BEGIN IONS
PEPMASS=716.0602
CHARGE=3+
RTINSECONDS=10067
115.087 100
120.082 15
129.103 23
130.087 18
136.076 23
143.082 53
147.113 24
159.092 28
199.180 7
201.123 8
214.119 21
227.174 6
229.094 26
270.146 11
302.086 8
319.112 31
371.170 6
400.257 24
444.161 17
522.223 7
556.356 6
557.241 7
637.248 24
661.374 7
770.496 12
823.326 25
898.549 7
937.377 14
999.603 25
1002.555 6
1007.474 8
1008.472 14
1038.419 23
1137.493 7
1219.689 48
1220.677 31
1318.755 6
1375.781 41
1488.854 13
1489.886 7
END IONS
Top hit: [Carbamyl]-VNNSSLIGVGYTQTLRPGVK
Confidence: firm
Other candidates: none close
Molecular formula: C93H156N28O30; Theoretical neutral mass: 2145.1542 Da; Share of listed intensity explained: 62%; Bond coverage: 12 of 19; Protein: Non-selective voltage-gated ion channel VDAC2 (VDAC2, P45880); Protein positions: 248-267; Species: Homo sapiens
Interpreted peaks:
mz,ion
147.113,y1
400.257,y4
556.356,y5
770.496,y7
898.549,y8
999.603,y9
1219.689,y11
1318.755,y12
1375.781,y13
1488.854,y14
1002.555,y19^2
143.082,b1
371.170,b3
129.103,y1-H2O
130.087,y1-NH3
115.087,a1
201.123,internal SL
214.119,internal GVG
229.094,internal NN
136.076,immonium Y

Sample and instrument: The sample material stems from Homo sapiens. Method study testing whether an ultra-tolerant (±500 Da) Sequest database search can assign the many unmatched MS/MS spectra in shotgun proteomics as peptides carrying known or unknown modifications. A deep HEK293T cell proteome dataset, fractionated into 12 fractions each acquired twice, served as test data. Recorded for this sample: strain: HEK293T; material: cells; method: Q Exactive, data-dependent MS/MS. Proteolysis: trypsin. The peptide ions were fragmented by HCD.